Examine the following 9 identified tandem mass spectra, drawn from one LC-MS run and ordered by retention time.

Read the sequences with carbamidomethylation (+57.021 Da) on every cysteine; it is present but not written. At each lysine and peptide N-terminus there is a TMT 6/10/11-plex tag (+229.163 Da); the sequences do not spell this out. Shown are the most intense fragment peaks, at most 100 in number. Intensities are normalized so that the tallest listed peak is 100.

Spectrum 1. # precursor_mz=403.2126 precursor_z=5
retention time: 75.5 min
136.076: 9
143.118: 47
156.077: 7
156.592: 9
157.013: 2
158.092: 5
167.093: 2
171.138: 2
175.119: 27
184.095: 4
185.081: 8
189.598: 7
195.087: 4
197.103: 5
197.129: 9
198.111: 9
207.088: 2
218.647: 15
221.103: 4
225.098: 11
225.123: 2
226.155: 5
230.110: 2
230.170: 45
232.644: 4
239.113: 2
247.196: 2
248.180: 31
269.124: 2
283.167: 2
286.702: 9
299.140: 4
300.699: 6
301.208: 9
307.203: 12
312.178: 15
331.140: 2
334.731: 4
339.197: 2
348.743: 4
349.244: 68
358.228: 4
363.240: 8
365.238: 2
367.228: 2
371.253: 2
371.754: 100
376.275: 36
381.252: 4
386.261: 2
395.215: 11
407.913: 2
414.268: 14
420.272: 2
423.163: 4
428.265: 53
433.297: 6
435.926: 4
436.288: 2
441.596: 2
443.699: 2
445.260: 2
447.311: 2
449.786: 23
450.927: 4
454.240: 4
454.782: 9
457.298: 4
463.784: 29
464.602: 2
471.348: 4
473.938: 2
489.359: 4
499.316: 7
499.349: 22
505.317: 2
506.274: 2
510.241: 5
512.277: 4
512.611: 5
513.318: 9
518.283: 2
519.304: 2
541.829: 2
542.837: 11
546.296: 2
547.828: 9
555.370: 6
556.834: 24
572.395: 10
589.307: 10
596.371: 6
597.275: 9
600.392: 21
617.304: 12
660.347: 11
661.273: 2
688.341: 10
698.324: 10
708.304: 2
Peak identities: 175.12 (y1 +R) | 312.18 (y2 +H) | 156.59 (y2^2+) | 230.11 (y3^2+ +M(+15.99)) | 661.27 (y5 +SD) | 331.14 (y5^2+) | 301.21 (b1 +A) | 457.30 (b3 +VG) | 307.20 (b4^2+ +R) | 428.27 (b6^2+ +LE) | 463.78 (b7^2+ +A) | 513.32 (b8^2+ +V) | 556.83 (b9^2+ +S) | 450.93 (b11^3+ +HT) | 518.28 (b13^3+ +SD) | 158.09 (y1-NH3) | 395.22 (y3-CH4SO) | 198.11 (y3-CH4SO^2+) | 510.24 (y4-CH4SO) | 597.28 (y5-CH4SO) | 299.14 (y5-CH4SO^2+) | 698.32 (y6-CH4SO) | 596.37 (b4-NH3) | 454.78 (b7-H2O^2+) | 547.83 (b9-H2O^2+) | 230.17 (whole tag)
Best candidate: AVGRLEAVSHTSDM(+15.99)HR with an M+1 precursor
P(correct): 99%
Other possibilities: nothing close
Modified residues: oxidation on M14
Explained intensity: 33%

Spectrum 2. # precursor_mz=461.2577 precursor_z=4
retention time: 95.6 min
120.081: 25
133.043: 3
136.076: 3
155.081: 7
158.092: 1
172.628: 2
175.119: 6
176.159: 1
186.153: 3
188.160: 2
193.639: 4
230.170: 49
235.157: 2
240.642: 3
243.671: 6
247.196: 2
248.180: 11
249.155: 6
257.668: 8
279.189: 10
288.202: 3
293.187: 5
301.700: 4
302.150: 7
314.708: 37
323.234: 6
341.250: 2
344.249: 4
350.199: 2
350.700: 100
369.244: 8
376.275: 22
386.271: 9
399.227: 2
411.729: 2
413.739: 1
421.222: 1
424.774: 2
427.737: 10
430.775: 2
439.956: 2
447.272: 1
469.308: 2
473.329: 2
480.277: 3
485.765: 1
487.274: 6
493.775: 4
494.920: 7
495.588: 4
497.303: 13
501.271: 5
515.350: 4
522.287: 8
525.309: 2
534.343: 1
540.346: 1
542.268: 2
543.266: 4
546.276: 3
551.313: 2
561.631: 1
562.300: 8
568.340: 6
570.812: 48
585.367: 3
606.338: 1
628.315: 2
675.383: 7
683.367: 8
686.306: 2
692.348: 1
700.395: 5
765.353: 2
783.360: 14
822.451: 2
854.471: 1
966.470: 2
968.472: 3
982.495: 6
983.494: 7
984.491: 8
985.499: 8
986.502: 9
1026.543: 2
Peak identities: 376.28 (y1 +K) | 493.78 (y5^2+) | 522.29 (y6^2+ +G) | 570.81 (y7^2+ +P) | 386.27 (b1 +R) | 193.64 (b1^2+) | 257.67 (b2^2+ +Q) | 585.37 (b3 +A) | 293.19 (b3^2+) | 700.40 (b4 +D) | 350.70 (b4^2+) | 399.23 (b5^2+ +P) | 854.47 (b6 +G) | 427.74 (b6^2+) | 501.27 (b7^2+ +F) | 515.35 (y2-NH3) | 675.38 (y3-NH3) | 822.45 (y4-NH3) | 411.73 (y4-NH3^2+) | 1026.54 (y6-NH3) | 562.30 (y7-NH3^2+) | 497.30 (b2-NH3) | 249.16 (b2-NH3^2+) | 568.34 (b3-NH3) | 683.37 (b4-NH3) | 155.08 (int. PG) | 302.15 (int. PGF) | 765.35 (int. PGFFCR) | 120.08 (imm(F)) | 133.04 (imm(C(cam))) | 230.17 (whole tag)
Best candidate: RQADPGFFCRK with an M+2 precursor
P(correct): 99%
Other possibilities: nothing close
Modified residues: only the fixed ones
Explained intensity: 62%

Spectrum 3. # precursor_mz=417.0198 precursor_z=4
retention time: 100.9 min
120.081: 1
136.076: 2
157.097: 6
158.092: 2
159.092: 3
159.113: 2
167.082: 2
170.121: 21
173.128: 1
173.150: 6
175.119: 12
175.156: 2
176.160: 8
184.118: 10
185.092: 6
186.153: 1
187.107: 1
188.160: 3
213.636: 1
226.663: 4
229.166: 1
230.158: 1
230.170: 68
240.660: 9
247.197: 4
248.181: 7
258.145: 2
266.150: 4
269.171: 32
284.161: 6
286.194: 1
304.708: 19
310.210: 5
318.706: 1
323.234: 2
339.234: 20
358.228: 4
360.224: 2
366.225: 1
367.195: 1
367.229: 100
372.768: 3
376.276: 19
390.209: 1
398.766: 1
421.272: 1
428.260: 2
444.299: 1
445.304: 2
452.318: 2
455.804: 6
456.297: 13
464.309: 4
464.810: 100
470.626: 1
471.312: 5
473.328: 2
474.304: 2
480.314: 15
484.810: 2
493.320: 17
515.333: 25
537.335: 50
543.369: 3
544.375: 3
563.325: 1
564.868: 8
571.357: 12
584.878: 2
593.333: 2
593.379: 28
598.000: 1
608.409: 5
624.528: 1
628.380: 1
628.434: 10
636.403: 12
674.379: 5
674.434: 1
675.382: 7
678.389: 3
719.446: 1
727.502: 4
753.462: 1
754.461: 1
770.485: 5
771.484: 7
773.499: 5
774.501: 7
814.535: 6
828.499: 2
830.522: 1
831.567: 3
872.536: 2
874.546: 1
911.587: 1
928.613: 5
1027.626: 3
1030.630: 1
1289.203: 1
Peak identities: 376.28 (y1 +K) | 323.23 (y3^2+ +IR) | 372.77 (y4^2+ +V) | 831.57 (y5 +S) | 928.61 (y6 +P) | 464.81 (y6^2+) | 310.21 (y6^3+) | 515.33 (y7^2+ +T) | 564.87 (y8^2+ +V) | 593.38 (y9^2+ +G) | 367.23 (b1 +H) | 184.12 (b1^2+) | 480.31 (b2 +L) | 240.66 (b2^2+) | 537.34 (b3 +G) | 269.17 (b3^2+) | 636.40 (b4 +V) | 318.71 (b4^2+) | 628.43 (y3-NH3) | 727.50 (y4-NH3) | 814.54 (y5-NH3) | 911.59 (y6-NH3) | 455.80 (y6-H2O^2+) | 456.30 (y6-NH3^2+) | 719.45 (b5-H2O) | 360.22 (b5-H2O^2+) | 339.23 (a1) | 452.32 (a2) | 608.41 (a4) | 157.10 (int. GV) | 159.11 (int. SV-CO) | 167.08 (int. PS-H2O) | 185.09 (int. PS) | 187.11 (int. SV) | 258.15 (int. GVT) | 266.15 (int. PSV-H2O) | 284.16 (int. PSV) | 230.17 (whole tag)
Best candidate: HLGVTPSVIRK
P(correct): 99%
Other possibilities: nothing close
Modified residues: only the fixed ones
Precursor error: -0.1 ppm
Explained intensity: 72%

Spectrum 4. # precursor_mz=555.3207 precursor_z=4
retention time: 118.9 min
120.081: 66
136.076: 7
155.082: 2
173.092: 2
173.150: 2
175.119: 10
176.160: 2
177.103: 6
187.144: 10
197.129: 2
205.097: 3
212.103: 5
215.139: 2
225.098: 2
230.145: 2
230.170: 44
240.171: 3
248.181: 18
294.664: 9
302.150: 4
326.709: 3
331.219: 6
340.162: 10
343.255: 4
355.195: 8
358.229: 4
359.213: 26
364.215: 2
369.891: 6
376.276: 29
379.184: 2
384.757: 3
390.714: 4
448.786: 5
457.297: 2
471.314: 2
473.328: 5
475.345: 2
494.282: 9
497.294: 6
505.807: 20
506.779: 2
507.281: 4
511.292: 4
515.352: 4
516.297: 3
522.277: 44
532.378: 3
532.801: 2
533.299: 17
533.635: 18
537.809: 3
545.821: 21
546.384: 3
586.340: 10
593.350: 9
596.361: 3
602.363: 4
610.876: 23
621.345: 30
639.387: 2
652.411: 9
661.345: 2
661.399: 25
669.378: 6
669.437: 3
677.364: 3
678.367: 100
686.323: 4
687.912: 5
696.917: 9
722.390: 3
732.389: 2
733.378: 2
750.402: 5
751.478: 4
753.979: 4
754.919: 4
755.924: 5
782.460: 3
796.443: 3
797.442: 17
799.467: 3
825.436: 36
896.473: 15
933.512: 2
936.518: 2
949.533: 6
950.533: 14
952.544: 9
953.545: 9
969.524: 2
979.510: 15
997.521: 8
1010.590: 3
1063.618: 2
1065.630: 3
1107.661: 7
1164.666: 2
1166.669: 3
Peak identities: 376.28 (y1 +K) | 532.38 (y2 +R) | 669.44 (y3 +H) | 384.76 (y4^2+ +V) | 448.79 (y5^2+ +Q) | 505.81 (y6^2+ +N) | 1107.66 (y7 +P) | 369.89 (y7^3+) | 610.88 (y8^2+ +L) | 661.40 (y9^2+ +T) | 696.92 (y10^2+ +A) | 359.21 (b1 +E) | 522.28 (b2 +Y) | 621.35 (b3 +V) | 678.37 (b4 +G) | 825.44 (b5 +F) | 896.47 (b6 +A) | 997.52 (b7 +T) | 515.35 (y2-NH3) | 652.41 (y3-NH3) | 326.71 (y3-NH3^2+) | 751.48 (y4-NH3) | 497.29 (y6-NH3^2+) | 545.82 (y7-NH3^2+) | 602.36 (y8-NH3^2+) | 687.91 (y10-H2O^2+) | 979.51 (b7-H2O) | 331.22 (a1) | 494.28 (a2) | 593.35 (a3) | 797.44 (a5) | 969.52 (a7) | 155.08 (int. AT-H2O) | 173.09 (int. AT) | 177.10 (int. GF-CO) | 187.14 (int. TL-CO) | 197.13 (int. TL-H2O) | 205.10 (int. GF) | 212.10 (int. PN) | 215.14 (int. TL) | 340.16 (int. PNQ) | 732.39 (int. PNQVHR) | 120.08 (imm(F)) | 136.08 (imm(Y)) | 230.17 (whole tag)
Best candidate: EYVGFATLPNQVHRK with an M+1 precursor
P(correct): 99%
Other possibilities: nothing close
Modified residues: only the fixed ones
Explained intensity: 72%

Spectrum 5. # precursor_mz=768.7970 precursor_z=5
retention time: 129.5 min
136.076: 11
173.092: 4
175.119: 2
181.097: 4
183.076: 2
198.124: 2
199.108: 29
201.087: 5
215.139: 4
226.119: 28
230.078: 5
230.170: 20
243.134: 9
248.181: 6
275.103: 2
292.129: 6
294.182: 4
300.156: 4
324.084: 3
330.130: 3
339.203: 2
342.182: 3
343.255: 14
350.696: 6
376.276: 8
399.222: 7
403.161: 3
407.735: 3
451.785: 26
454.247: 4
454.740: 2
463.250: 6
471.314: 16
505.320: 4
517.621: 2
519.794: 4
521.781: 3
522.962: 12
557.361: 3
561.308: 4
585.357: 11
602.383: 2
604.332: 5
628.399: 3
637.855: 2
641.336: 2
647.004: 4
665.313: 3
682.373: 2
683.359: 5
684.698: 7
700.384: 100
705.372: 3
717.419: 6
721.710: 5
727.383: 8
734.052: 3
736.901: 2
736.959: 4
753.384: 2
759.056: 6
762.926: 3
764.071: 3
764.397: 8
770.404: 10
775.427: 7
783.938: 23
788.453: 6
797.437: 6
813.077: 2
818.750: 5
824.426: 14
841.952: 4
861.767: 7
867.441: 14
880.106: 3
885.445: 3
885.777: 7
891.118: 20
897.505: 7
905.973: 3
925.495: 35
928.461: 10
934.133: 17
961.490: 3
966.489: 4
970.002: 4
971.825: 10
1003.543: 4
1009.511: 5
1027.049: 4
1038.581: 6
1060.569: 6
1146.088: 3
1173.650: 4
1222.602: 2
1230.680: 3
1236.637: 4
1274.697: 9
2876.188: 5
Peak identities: 376.28 (y1 +K) | 505.32 (y2 +E) | 451.79 (y5^2+ +QLR) | 783.94 (y10^2+) | 522.96 (y10^3+) | 561.31 (y11^3+ +D) | 905.97 (y12^2+ +E) | 970.00 (y13^2+ +Q) | 647.00 (y13^3+) | 684.70 (y14^3+ +L) | 727.38 (y15^3+ +Q) | 824.43 (y17^3+ +YQ) | 867.44 (y18^3+ +E) | 891.12 (y19^3+ +A) | 934.13 (y20^3+ +E) | 971.83 (y21^3+ +L) | 343.26 (b1 +L) | 471.31 (b2 +Q) | 585.36 (b3 +N) | 700.38 (b4 +D) | 797.44 (b5 +P) | 925.50 (b6 +Q) | 1038.58 (b7 +L) | 775.43 (y10-NH3^2+) | 961.49 (y13-NH3^2+) | 1146.09 (y16-NH3^2+) | 682.37 (b4-H2O) | 683.36 (b4-NH3) | 557.36 (a3) | 897.51 (a6) | 173.09 (int. EA-CO) | 183.08 (int. EA-H2O) | 198.12 (int. PQ-CO) | 201.09 (int. EA) | 215.14 (int. LE-CO) | 226.12 (int. PQ) | 230.08 (int. ND) | 243.13 (int. LE) | 292.13 (int. YQ) | 330.13 (int. EAE) | 339.20 (int. PQL) | 136.08 (imm(Y)) | 230.17 (whole tag)
Best candidate: LQNDPQLEAEYQQLQEDHQRQDQLREK with an M+2 precursor
P(correct): 95%
Other possibilities: nothing close
Modified residues: only the fixed ones
Explained intensity: 65%

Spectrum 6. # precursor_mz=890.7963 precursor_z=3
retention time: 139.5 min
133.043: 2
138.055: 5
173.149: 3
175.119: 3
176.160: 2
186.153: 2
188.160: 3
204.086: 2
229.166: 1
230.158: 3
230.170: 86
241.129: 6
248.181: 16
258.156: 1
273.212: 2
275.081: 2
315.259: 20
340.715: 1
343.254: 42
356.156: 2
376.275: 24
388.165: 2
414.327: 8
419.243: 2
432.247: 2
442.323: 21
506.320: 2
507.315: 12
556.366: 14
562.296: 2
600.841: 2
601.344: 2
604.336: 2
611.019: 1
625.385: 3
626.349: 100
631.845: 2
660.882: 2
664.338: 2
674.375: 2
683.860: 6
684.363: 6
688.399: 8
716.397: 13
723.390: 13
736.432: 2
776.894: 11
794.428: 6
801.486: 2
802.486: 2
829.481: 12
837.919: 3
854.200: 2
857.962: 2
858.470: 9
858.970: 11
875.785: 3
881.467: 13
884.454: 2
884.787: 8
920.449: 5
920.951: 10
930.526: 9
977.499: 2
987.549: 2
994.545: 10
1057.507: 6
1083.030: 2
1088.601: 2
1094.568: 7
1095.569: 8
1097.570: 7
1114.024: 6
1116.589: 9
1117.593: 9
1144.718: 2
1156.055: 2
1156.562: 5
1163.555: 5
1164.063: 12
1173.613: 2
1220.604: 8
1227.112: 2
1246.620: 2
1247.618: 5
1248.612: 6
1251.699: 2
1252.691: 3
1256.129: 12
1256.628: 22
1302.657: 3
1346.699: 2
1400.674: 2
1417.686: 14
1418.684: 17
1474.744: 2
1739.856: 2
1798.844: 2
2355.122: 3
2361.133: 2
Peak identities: 376.28 (y1 +K) | 507.32 (y2 +M) | 723.39 (y4 +SE) | 794.43 (y5 +A) | 881.47 (y6 +S) | 994.55 (y7 +L) | 1251.70 (y9 +TR) | 626.35 (y9^2+) | 683.86 (y10^2+ +D) | 776.89 (y12^2+ +GE) | 920.45 (y15^2+ +TGE) | 1114.02 (y18^2+ +NCL) | 1163.56 (y19^2+ +V) | 343.25 (b1 +L) | 442.32 (b2 +V) | 556.37 (b3 +N) | 716.40 (b4 +C) | 829.48 (b5 +L) | 930.53 (b6 +T) | 987.55 (b7 +G) | 1116.59 (b8 +E) | 1173.61 (b9 +G) | 1302.66 (b10 +E) | 1417.69 (b11 +D) | 837.92 (b13^2+ +TR) | 315.26 (a1) | 414.33 (a2) | 688.40 (a4) | 801.49 (a5) | 1088.60 (a8) | 884.45 (p-NH3^3+) | 258.16 (int. TR) | 275.08 (int. NC) | 388.17 (int. NCL) | 133.04 (imm(C(cam))) | 230.17 (whole tag) | 684.36 (y10^2+ 13C) | 802.49 (a5 13C) | 884.79 (p-NH3^3+ 13C) | 920.95 (y15^2+ 13C) | 1117.59 (b8 13C) | 1164.06 (y19^2+ 13C) | 1252.69 (y9 13C) | 1418.68 (b11 13C)
Best candidate: LVNCLTGEGEDTRLSASEMK with an M+2 precursor
P(correct): 99%
Other possibilities: nothing close
Modified residues: only the fixed ones
Explained intensity: 72%

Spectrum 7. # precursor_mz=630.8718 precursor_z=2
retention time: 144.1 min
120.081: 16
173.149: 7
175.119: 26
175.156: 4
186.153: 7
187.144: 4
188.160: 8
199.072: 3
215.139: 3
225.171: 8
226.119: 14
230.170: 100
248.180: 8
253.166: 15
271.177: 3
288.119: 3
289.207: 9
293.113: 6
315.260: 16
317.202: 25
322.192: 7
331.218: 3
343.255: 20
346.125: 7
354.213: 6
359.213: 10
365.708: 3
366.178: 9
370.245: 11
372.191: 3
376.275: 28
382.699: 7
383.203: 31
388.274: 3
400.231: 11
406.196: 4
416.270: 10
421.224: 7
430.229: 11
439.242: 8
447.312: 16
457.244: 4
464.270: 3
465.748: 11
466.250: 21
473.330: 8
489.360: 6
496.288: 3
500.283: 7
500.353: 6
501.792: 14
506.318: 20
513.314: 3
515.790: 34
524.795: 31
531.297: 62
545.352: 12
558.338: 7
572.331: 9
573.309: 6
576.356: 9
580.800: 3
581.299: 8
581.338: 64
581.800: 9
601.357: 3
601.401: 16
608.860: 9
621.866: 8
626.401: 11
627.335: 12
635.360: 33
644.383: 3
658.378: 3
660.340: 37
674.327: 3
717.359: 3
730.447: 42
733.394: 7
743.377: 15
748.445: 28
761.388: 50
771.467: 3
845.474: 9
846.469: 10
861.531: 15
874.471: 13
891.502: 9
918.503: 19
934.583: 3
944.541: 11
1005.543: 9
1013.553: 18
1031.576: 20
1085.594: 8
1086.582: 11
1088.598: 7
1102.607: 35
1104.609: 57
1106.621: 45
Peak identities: 500.35 (y4) | 601.40 (y5 +T) | 730.45 (y6 +E) | 845.47 (y7 +D) | 944.54 (y8 +V) | 317.20 (b1 +S) | 416.27 (b2 +V) | 531.30 (b3 +D) | 660.34 (b4 +E) | 761.39 (b5 +T) | 874.47 (b6 +L) | 515.79 (b7^2+ +R) | 572.33 (b8^2+ +L) | 370.25 (y3-NH3) | 743.38 (b5-H2O) | 1013.55 (b7-NH3) | 289.21 (a1) | 388.27 (a2) | 733.39 (a5) | 621.87 (p-H2O^2+) | 346.13 (int. DET) | 500.28 (int. ETLR) | 230.17 (whole tag)
Best candidate: SVDETLRLV
P(correct): 99%
Other possibilities: nothing close
Modified residues: only the fixed ones
Precursor error: +0.2 ppm
Explained intensity: 35%

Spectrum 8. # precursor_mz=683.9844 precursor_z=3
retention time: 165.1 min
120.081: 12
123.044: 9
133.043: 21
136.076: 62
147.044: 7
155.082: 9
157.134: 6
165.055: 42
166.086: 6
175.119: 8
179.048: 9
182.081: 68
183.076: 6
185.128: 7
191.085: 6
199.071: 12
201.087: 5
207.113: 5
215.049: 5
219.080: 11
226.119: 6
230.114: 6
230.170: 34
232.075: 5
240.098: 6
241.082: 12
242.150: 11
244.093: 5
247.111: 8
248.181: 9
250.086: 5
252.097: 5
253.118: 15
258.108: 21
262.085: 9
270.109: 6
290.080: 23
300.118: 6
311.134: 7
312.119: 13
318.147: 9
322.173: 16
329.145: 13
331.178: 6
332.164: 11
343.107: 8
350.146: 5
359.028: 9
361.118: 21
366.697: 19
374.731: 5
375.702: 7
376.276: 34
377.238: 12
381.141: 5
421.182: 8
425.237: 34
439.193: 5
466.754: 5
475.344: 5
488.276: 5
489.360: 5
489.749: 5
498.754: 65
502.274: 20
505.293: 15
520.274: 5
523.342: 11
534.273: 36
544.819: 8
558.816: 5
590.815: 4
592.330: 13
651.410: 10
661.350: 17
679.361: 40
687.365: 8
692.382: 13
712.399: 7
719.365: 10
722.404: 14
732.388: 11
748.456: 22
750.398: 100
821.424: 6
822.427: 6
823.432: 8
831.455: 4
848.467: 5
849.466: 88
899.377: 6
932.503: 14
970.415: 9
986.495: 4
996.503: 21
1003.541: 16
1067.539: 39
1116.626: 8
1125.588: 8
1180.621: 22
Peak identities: 182.08 (y1 +Y) | 253.12 (y2 +A) | 377.24 (b1 +F) | 505.29 (b2 +Q) | 592.33 (b3 +S) | 679.36 (b4 +S) | 750.40 (b5 +A) | 849.47 (b6 +V) | 996.50 (b7 +M(+15.99)) | 1067.54 (b8 +A) | 1180.62 (b9 +L) | 488.28 (b2-NH3) | 661.35 (b4-H2O) | 732.39 (b5-H2O) | 831.46 (b6-H2O) | 932.50 (b7-CH4SO) | 1003.54 (b8-CH4SO) | 1116.63 (b9-CH4SO) | 722.40 (a5) | 311.13 (int. QEA-H2O) | 318.15 (int. AVM(+15.99)) | 329.15 (int. QEA) | 332.16 (int. M(+15.99)AL) | 343.11 (int. EAC-H2O) | 361.12 (int. EAC) | 120.08 (imm(F)) | 133.04 (imm(C(cam))) | 136.08 (imm(Y)) | 230.17 (whole tag)
Best candidate: FQSSAVM(+15.99)ALQEACEAY
P(correct): 99%
Other possibilities: nothing close
Modified residues: oxidation on M7
Precursor error: -3.5 ppm
Explained intensity: 49%

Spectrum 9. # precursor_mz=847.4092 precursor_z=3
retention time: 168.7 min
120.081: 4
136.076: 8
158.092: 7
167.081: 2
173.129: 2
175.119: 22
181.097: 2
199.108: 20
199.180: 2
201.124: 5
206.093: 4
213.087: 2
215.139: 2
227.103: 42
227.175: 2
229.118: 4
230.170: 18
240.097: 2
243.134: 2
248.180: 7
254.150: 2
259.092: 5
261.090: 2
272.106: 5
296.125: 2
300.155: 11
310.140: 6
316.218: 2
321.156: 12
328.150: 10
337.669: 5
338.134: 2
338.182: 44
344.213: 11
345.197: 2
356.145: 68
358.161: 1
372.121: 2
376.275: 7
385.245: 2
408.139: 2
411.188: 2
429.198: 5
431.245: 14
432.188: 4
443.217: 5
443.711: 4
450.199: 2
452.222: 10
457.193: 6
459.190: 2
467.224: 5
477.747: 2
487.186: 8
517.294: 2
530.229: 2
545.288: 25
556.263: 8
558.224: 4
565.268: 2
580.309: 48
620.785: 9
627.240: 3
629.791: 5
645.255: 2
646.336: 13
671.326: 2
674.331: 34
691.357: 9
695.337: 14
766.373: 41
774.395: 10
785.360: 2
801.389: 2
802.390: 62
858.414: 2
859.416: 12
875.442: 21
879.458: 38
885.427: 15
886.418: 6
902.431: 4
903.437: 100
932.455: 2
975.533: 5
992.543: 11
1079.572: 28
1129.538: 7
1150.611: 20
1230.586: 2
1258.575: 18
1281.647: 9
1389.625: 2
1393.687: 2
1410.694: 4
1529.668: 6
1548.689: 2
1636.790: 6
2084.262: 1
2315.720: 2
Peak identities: 175.12 (y1 +R) | 338.18 (y2 +Y) | 467.22 (y3 +E) | 580.31 (y4 +L) | 695.34 (y5 +D) | 766.37 (y6 +A) | 879.46 (y7 +I) | 992.54 (y8 +L) | 1079.57 (y9 +S) | 1150.61 (y10 +A) | 1281.65 (y11 +M) | 1410.69 (y12 +E) | 1636.79 (y14 +PE) | 344.21 (b1 +N) | 431.25 (b2 +S) | 545.29 (b3 +N) | 674.33 (b4 +E) | 802.39 (b5 +Q) | 903.44 (b6 +T) | 1129.54 (b8 +PE) | 1258.58 (b9 +E) | 1389.63 (b10 +M) | 158.09 (y1-NH3) | 321.16 (y2-NH3) | 450.20 (y3-NH3) | 785.36 (b5-NH3) | 885.43 (b6-H2O) | 886.42 (b6-NH3) | 1529.67 (b12-H2O) | 316.22 (a1) | 517.29 (a3) | 646.34 (a4) | 774.40 (a5) | 875.44 (a6) | 1230.59 (a9) | 173.13 (int. SL-CO) | 181.10 (int. TP-H2O) | 199.11 (int. TP) | 199.18 (int. LI-CO) | 201.12 (int. SL) | 215.14 (int. LE-CO) | 227.10 (int. PE) | 227.18 (int. LI) | 229.12 (int. DL) | 243.13 (int. LE) | 259.09 (int. EE) | 261.09 (int. EM) | 300.16 (int. IAD) | 310.14 (int. TPE-H2O) | 328.15 (int. TPE) | 338.13 (int. PEE-H2O) | 356.15 (int. PEE) | 358.16 (int. DLE) | 385.25 (int. ASLI) | 429.20 (int. ADLE) | 457.19 (int. TPEE) | 487.19 (int. PEEM) | 558.22 (int. PEEMA) | 645.26 (int. PEEMAS) | 136.08 (imm(Y)) | 230.17 (whole tag)
Best candidate: NSNEQTPEEMASLIADLEYR with an M+1 precursor
P(correct): 99%
Other possibilities: nothing close
Modified residues: only the fixed ones
Explained intensity: 86%

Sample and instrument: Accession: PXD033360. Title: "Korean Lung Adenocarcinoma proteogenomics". Sample species: Homo sapiens. Proteins were subjected to digestion with trypsin. Run on Q Exactive, fragmented with HCD.